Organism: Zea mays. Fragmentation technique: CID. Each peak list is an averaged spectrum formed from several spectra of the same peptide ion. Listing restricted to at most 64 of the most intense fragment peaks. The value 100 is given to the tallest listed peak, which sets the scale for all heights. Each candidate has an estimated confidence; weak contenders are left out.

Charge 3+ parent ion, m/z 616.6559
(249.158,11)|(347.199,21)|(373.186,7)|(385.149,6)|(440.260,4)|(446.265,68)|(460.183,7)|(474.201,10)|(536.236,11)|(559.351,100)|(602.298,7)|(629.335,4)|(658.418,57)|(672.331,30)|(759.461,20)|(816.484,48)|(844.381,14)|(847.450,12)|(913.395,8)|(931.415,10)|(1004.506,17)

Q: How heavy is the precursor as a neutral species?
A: 1846.946 Da, calculated as (m/z − 1.00728) × 3.

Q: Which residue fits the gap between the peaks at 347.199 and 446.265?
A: The distance between the peaks is 99.066, which fits the residue mass of valine (V), 99.068.

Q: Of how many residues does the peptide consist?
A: Peptide length = 18 residues.

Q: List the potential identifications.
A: VAEC[Carbamidomethyl]LVGDSTGTVLVTAR
Confidence: 0.99
Runners-up: -

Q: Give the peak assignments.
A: {"347.20": "y3+", "446.27": "y4+", "559.35": "y5+", "658.42": "y6+", "759.46": "y7+", "816.48": "y8+", "460.18": "b4+", "672.33": "b6+", "844.38": "b8+", "931.42": "b9+", "629.34": "y13-H2O++", "913.40": "b9-H2O+", "373.19": "int(C[Carbamidomethyl]LV)", "474.20": "int(AEC[Carbamidomethyl]L)"}

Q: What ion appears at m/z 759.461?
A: m/z 759.461, ion y7+, the last 7 residues (TVLVTAR), charge 1+.

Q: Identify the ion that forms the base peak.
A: m/z 559.351 is labelled y5+, which refers to the last 5 residues (LVTAR), charge 1+.

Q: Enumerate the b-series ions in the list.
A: b4, b6, b8 and b9.

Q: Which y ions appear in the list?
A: y3, y4, y5, y6, y7 and y8.